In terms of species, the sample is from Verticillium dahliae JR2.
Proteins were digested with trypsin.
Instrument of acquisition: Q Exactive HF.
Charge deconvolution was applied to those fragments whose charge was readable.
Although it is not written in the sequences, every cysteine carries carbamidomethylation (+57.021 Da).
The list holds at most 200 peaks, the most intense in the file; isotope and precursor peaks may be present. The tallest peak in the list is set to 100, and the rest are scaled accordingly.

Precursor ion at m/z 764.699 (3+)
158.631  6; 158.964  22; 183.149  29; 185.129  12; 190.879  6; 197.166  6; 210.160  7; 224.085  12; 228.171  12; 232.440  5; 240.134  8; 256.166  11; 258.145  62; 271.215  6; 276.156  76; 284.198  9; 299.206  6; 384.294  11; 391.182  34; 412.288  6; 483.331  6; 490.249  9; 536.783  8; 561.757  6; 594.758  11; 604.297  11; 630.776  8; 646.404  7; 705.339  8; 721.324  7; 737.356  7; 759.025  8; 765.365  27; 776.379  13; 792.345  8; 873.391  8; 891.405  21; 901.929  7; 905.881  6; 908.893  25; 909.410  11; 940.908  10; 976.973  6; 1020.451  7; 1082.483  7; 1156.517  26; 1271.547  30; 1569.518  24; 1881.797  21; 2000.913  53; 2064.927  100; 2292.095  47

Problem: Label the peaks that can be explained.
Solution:
y2 +EK 276.16
y3 +D 391.18
y4 +V 490.25
y5 +N 604.30
y6 +T 705.34
y7 +A 776.38
y8 +D 891.41
y10 +HQ 1156.52
y11 +D 1271.55
y16^2 940.91
y18 +AL 2064.93
y19^2 +V 1082.48
b2 +KV 228.17
b3 +A 299.21
b4 +L 412.29
b5 +A 483.33
b6 +Y 646.40
b16^2 901.93
y2-H2O 258.15
y8-H2O 873.39
y18-CH4SO 2000.91
b2-H2O 210.16
a3 271.22
a4 384.29
p-NH3^3 759.03
p 2292.10
int AL 185.13
int ALA 256.17
int VAL 284.20

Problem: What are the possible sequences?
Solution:
#1 KVALAYDM[+15.9949]IDHQDATNVDEK - 99%

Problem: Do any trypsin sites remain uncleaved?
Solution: Cleavage did not occur after K1; the total is 1.